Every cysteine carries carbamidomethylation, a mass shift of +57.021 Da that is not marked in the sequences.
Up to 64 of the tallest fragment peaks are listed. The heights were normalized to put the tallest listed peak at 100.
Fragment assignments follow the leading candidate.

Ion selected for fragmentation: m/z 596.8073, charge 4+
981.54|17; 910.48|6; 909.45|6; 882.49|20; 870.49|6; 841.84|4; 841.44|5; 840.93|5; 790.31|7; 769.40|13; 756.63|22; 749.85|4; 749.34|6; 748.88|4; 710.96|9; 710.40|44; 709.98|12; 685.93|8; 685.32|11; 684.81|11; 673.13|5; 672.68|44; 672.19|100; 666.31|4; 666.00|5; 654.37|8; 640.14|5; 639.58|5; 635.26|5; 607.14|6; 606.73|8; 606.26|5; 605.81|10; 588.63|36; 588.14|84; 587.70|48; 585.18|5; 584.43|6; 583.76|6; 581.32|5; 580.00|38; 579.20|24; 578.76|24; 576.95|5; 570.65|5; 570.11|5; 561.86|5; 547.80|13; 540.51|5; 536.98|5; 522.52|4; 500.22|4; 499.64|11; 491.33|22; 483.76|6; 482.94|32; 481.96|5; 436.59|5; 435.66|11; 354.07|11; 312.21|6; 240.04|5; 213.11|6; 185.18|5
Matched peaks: 710.40 (y(6)), 870.49 (y(7) +C), 435.66 (y(7) 2+), 605.81 (y(10) 2+ +PDK), 840.93 (y(14) 2+), 909.45 (y(15) 2+ +H), 672.19 (y(17) 3+ +PV), 588.14 (b(10) 2+), 981.54 (y(8)-NH3), 354.07 (b(3)-NH3), 578.76 (b(10)-H2O 2+), 499.64 (y(8) 2+ or b(13)-H2O 3+), 684.81 (b(12)-H2O 2+ or b(17) 3+)
Ranking:
  QQNPVHTQQLPDKCYTLSVK [very high, 99%]
Modified residues: only the fixed ones; Theoretical neutral mass: 2383.1954 Da; Share of listed intensity explained: 39%; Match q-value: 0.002; Source protein: Protein RAE1 (RAE1, Q38942); Residues: 145-164; Taxon: Arabidopsis thaliana; Measured neutral mass: 2383.200 Da

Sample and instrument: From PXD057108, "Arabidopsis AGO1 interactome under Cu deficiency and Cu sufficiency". Sample species: Arabidopsis thaliana. Experimental condition: strain: Col-0; material: seedlings; time: 12 days growth; extract: Strep-Tactin affinity purification of TST-AGO1 complexes. The protein sample was treated with trypsin for digestion. Acquisition: CID on Orbitrap Fusion. Expect fragment mass errors of up to 0.5 m/z.